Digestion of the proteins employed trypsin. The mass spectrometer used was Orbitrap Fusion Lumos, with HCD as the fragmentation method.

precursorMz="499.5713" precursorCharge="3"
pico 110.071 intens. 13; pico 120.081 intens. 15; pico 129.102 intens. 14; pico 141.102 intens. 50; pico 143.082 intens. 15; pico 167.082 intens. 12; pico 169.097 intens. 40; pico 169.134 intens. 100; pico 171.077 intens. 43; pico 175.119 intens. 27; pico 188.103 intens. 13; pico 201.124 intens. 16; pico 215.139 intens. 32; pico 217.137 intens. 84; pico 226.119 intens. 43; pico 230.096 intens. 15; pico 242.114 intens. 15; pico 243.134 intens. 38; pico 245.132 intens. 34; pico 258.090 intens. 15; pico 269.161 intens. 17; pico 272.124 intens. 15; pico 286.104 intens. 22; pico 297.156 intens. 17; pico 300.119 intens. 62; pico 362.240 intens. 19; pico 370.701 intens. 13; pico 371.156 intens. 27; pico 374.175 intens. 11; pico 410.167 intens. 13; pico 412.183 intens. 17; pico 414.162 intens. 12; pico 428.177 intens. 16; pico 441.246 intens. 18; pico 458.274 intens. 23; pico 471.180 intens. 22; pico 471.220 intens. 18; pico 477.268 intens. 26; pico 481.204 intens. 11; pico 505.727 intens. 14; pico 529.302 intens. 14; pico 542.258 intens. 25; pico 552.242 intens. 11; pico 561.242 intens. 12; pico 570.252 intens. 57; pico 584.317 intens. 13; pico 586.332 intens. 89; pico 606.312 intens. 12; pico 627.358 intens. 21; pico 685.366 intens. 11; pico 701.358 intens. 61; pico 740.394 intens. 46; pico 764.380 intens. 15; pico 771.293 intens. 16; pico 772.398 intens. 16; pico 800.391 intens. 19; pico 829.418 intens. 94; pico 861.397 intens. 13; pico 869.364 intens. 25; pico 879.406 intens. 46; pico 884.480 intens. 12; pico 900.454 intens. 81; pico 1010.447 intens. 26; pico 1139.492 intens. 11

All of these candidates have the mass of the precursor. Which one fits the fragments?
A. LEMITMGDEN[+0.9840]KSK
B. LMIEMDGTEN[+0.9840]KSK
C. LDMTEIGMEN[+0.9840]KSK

It is B, LMIEMDGTEN[+0.9840]KSK.

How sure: 0.99
Peak identities: 129.102 -> y1-H2O, 217.137 -> a2, 245.132 -> b2, 362.240 -> y3, 374.175 -> int MIE, 477.268 -> y4, 505.727 -> y9++, 561.242 -> y10-H2O++, 570.252 -> y10++, 606.312 -> y5, 764.380 -> y7, 861.397 -> y8-H2O, 879.406 -> y8, 1010.447 -> y9, 1139.492 -> y10